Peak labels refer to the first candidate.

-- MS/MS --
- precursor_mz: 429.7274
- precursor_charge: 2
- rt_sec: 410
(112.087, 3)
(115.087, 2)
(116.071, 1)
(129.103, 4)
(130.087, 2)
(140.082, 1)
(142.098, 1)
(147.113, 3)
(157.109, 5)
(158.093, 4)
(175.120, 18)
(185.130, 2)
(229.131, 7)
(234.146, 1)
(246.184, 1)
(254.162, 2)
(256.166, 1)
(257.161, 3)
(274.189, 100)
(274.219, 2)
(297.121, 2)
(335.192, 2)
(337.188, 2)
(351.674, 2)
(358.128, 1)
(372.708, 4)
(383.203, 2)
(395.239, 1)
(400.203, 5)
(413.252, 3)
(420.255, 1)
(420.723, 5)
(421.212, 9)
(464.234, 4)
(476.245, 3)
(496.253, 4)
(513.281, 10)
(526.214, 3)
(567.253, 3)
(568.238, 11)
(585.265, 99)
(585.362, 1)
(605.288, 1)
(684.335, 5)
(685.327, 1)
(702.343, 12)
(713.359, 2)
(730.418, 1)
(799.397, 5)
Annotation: 175.120: y1+ +R, 274.189: y2+ +V, 476.245: y4+ +SD, 605.288: y5+ +E, 702.343: y6+ +P, 351.674: y6++, 254.162: b2+ +RP, 383.203: b3+ +E, 585.265: b5+ +SD, 684.335: b6+ +V, 157.109: y1-H2O+, 158.093: y1-NH3+, 257.161: y2-NH3+, 685.327: y6-NH3+, 567.253: b5-H2O+, 568.238: b5-NH3+, 420.723: p-H2O++, 421.212: p-NH3++, 112.087: R-NH3 immonium
Leading candidate: RPESDVR
Confidence in the match: high
Theoretical neutral mass: 857.4355 Da
Explained intensity: 78%
Bonds covered: 5 of 6
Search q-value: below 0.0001
Protein: Carbamoyl phosphate synthase large chain (carB, Q72FQ1)
Residues: 513-519
Species: Nitratidesulfovibrio vulgaris
Neutral mass: 857.440 Da
Order not fixed by the main ion series: S4-D5

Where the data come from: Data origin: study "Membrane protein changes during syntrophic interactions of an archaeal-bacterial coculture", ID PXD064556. Organisms in this study: Nitratidesulfovibrio vulgaris str. Hildenborough and Methanococcus maripaludis S2. Experimental condition: material: whole cells; medium: CCMA medium, anaerobic, 37 °C; time: stationary phase. Peptides were generated by digestion with trypsin. Recorded with HCD fragmentation (instrument: Orbitrap Exploris 480).